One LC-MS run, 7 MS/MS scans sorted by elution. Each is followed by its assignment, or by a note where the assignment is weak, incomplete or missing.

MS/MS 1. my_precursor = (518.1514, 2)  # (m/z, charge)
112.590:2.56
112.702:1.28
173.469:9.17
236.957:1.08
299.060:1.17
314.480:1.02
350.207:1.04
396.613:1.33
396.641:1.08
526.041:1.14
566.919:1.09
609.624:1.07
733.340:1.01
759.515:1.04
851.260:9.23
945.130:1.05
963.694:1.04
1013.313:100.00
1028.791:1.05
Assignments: none made
Match: none found

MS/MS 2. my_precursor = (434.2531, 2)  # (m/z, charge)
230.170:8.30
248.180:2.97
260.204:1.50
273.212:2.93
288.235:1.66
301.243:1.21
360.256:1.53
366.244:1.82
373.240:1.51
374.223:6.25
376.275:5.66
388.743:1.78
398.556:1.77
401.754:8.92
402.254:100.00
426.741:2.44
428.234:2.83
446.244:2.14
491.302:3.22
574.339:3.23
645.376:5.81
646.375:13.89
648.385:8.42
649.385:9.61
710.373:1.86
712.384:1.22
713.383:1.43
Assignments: none made
Match: not identified

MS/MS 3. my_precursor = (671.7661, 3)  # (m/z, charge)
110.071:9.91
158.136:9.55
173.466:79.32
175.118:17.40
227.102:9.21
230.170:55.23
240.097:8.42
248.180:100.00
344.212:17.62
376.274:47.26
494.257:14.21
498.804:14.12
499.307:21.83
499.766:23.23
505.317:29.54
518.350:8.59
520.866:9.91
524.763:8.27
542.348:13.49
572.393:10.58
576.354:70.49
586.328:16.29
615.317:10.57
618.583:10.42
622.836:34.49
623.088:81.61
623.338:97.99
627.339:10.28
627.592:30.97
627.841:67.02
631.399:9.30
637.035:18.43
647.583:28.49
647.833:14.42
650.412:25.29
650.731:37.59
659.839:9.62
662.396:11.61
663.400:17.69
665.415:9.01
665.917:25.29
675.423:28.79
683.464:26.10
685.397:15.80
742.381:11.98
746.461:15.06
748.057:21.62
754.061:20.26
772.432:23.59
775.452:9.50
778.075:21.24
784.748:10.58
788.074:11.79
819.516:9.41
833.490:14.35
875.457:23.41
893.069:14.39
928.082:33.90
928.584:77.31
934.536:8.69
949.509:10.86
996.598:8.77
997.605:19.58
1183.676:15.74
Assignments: none made
Match: none found

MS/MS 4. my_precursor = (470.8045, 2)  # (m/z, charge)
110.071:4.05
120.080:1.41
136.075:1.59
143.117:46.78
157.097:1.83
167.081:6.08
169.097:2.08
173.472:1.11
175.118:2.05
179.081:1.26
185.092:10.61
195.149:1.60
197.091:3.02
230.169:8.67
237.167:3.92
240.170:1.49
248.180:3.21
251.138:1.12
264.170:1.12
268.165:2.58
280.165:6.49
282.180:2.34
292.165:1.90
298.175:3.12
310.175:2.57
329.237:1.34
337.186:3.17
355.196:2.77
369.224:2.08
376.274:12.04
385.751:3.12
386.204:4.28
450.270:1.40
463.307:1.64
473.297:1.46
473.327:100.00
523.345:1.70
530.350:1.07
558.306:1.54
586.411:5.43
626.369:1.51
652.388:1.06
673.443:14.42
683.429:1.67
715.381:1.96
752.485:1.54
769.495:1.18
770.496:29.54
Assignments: none made
Match: none found

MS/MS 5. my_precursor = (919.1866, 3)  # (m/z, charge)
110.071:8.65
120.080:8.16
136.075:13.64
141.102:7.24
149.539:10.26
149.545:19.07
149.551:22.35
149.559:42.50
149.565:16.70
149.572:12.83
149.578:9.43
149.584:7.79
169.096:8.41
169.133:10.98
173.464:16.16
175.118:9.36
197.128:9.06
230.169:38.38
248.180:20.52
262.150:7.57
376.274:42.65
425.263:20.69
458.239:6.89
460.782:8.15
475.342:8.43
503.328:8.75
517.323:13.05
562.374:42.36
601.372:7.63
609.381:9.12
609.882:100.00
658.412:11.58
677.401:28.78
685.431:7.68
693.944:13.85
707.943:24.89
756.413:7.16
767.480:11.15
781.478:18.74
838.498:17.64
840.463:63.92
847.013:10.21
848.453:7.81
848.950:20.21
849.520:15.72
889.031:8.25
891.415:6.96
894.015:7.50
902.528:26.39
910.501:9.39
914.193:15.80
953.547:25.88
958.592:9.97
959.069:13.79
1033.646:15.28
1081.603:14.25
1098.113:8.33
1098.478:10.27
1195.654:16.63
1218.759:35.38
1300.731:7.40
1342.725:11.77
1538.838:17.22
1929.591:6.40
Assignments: none made
Match: unidentified

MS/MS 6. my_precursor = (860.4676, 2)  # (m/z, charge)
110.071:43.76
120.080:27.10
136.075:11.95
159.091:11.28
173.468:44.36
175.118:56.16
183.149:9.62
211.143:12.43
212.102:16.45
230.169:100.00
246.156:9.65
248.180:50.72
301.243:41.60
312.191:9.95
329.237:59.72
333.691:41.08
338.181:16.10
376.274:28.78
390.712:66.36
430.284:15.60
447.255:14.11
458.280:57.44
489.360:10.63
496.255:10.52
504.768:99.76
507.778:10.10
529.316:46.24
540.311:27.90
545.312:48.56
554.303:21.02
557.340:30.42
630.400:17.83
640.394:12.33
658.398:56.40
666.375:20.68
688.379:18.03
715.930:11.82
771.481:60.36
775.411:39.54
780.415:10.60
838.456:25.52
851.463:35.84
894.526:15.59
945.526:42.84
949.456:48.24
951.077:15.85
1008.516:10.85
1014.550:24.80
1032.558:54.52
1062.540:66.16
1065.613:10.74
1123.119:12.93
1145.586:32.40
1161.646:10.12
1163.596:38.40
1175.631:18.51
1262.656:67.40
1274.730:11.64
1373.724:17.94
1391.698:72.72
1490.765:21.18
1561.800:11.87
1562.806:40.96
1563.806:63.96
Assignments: none made
Match: unknown

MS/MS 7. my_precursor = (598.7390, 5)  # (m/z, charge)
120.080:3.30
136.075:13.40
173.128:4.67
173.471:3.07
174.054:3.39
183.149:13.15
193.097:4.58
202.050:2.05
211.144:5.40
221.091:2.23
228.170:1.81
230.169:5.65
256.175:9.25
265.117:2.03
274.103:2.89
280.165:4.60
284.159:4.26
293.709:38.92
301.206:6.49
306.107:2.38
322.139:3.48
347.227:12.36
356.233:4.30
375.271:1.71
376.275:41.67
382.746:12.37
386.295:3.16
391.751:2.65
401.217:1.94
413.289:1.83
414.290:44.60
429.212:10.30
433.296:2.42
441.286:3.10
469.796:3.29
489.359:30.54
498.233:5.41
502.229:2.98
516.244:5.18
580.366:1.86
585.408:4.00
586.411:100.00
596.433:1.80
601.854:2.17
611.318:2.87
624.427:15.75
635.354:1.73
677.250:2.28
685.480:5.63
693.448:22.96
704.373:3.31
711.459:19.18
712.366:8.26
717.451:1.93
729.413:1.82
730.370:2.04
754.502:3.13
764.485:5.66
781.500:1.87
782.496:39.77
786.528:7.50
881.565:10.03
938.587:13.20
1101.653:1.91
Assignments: none made
Match: unknown

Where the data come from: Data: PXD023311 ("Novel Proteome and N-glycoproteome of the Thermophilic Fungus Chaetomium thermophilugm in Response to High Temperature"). The specimen is from Thermochaetoides thermophila. Sample details: strain: CGMCC 3.17990; material: mycelium; medium: CCM medium; time: 3 days growth; temperature: 30, 50 and 55 °C mixed in one TMT set; fraction: 10. Digest: trypsin. These are HCD spectra acquired on Q Exactive Plus.